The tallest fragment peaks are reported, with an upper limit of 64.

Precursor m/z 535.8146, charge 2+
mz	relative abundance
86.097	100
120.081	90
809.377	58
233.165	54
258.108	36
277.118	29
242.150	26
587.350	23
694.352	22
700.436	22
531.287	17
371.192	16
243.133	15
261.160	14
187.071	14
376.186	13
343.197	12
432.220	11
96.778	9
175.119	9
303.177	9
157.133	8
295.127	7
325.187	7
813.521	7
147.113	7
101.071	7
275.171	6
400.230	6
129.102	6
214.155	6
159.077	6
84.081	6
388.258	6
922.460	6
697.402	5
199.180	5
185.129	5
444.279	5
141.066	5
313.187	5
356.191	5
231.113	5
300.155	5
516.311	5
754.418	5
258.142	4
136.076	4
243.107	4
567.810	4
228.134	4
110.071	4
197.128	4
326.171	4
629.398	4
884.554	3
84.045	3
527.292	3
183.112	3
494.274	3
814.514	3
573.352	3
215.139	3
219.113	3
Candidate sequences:
1) ADALIAQLQK (99%)
Mods: none
Chemical formula: C47H83N13O15
Calculated mass: 1069.6132 Da
Precursor mass error: +1.4 ppm
Intensity explained: 37%
Cleavages seen: 8 of 9
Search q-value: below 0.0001
Ion assignments: 147.11 is y1+, 275.17 is y2+, 388.26 is y3+, 516.31 is y4+, 587.35 is y5+, 700.44 is y6+, 813.52 is y7+, 884.55 is y8+, 187.07 is b2+, 258.11 is b3+, 371.19 is b4+, 129.10 is y1-H2O+, 258.14 is y2-NH3+, 159.08 is a2+, 343.20 is a4+, 300.16 is internal DAL, 313.19 is internal IAQ, 84.05 is Imm-Q-NH3, 84.08 is Imm-K-NH3, 86.10 is Imm-L/I, 101.07 is Imm-Q

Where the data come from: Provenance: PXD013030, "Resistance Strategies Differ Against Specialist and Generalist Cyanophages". The protease here was trypsin. The spectra come from Q Exactive, and fragmentation was by HCD.